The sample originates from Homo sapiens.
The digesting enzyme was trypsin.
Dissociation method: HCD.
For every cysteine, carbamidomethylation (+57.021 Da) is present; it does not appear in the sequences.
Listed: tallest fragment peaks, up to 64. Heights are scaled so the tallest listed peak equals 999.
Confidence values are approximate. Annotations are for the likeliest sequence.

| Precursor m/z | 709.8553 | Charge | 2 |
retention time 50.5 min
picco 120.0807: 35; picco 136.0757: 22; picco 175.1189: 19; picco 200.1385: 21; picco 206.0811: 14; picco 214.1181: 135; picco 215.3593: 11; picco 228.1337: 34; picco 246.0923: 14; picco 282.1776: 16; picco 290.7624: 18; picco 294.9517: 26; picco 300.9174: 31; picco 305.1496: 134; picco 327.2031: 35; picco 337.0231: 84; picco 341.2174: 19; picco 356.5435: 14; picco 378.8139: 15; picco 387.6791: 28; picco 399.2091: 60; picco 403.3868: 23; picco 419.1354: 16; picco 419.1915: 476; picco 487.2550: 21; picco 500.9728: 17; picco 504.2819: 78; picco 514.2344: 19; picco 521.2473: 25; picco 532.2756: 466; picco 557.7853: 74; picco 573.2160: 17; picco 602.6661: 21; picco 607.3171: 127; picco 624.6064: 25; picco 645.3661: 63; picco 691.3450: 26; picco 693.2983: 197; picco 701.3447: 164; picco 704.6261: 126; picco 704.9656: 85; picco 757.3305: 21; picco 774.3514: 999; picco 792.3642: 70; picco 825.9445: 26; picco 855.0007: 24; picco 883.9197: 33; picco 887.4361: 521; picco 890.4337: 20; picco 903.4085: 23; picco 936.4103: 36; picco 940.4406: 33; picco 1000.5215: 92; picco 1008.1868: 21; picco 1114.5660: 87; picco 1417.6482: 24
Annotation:
  175.1189 y1+ +R
  399.2091 y3+ +HS
  514.2344 y4+ +D
  774.3514 y6+ +PY
  387.6791 y6++
  887.4361 y7+ +L
  1000.5215 y8+ +I
  1114.5660 y9+ +N
  557.7853 y9++
  607.3171 y10++ +V
  206.0811 b1+ +[+42.0106]-Y
  305.1496 b2+ +V
  419.1915 b3+ +N
  532.2756 b4+ +I
  645.3661 b5+ +L
  757.3305 y6-NH3+
  504.2819 a4+
  701.3447 prec-NH3++
  200.1385 int NI-CO
  214.1181 int VN
  228.1337 int NI
  327.2031 int VNI
  341.2174 int NIL
  136.0757 imm(Y)
Possible identities: {"[+42.0106]-YVNILPYDHSR": "99%"}
Formula: C65H95N17O19; Mass error: -2.1 ppm; Backbone bonds with an ion: 8 of 10; Residues whose order the peaks leave open: P6-Y7, H9-S10